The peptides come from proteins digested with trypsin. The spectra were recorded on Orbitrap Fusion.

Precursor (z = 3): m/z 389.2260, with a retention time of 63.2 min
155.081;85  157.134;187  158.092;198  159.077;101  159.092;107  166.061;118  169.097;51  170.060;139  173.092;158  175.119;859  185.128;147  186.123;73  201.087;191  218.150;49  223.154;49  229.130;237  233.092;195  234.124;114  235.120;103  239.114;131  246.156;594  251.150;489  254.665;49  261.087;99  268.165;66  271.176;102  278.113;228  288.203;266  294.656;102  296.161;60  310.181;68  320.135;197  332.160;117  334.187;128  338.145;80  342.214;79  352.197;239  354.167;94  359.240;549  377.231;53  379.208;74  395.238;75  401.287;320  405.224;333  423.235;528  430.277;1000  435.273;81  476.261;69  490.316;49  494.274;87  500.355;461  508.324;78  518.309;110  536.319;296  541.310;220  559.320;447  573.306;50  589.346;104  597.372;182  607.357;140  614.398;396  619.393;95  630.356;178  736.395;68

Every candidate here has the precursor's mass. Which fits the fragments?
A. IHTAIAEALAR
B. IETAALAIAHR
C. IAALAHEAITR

IHTAIAEALAR, labeled A. The counts of b and y ions that match are 12 for A, 1 for B and 2 for C.

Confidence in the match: confident
Marked peaks: internal TA-H2O = 155.081 | internal AI-CO = 157.134 | y1-NH3 = 158.092 | internal TA = 173.092 | y1 = 175.119 | internal AI = 185.128 | internal AE = 201.087 | a2 = 223.154 | y2-NH3 = 229.130 | internal HT = 239.114 | y2 = 246.156 | b2 = 251.150 | b3-H2O = 334.187 | y3-NH3 = 342.214 | b3 = 352.197 | y3 = 359.240 | a4 = 395.238 | b4-H2O = 405.224 | b4 = 423.235 | y4 = 430.277 | a5 = 508.324 | b5-H2O = 518.309 | b5 = 536.319 | y5-H2O = 541.310 | y5 = 559.320 | b6-H2O = 589.346 | b6 = 607.357 | y6 = 630.356 | b7 = 736.395